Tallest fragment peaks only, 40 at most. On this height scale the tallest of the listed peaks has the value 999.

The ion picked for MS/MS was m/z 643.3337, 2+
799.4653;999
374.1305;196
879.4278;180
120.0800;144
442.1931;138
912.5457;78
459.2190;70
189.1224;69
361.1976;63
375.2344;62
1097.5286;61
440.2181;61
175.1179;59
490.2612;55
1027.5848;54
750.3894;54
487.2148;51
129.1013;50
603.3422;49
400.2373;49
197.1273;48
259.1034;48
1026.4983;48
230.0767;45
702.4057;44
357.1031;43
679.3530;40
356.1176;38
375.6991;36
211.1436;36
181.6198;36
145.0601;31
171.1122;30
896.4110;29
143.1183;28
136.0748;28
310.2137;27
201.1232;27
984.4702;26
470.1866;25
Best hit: SGNDLPVIDLSR
Estimated probability: 0.90
PTMs: none; Chemical formula: C54H92N16O20; Calculated mass: 1284.6674 Da; Precursor error: -11.3 ppm; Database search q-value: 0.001; Termini: one end was not made by the enzyme
Ions assigned:
175.1179	y1
375.2344	y3
490.2612	y4
603.3422	y5
702.4057	y6
799.4653	y7
400.2373	y7^2
912.5457	y8
1027.5848	y9
145.0601	b2
259.1034	b3
374.1305	b4
487.2148	b5
356.1176	b4-18
357.1031	b4-17
470.1866	b5-17
459.2190	a5
197.1273	int. PV
201.1232	int. LS
211.1436	int. LP
230.0767	int. ND
310.2137	int. LPV

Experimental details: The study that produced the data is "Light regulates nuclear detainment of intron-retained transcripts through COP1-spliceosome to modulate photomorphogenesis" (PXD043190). This sample is of Arabidopsis thaliana origin. Conditions of this sample: genotype: DCS2 overexpression (YFP tag); treatment: immunoprecipitation bait DCS2 (YFP tag). Digestion was done with trypsin. MS2 spectra: HCD, acquired on Orbitrap Fusion.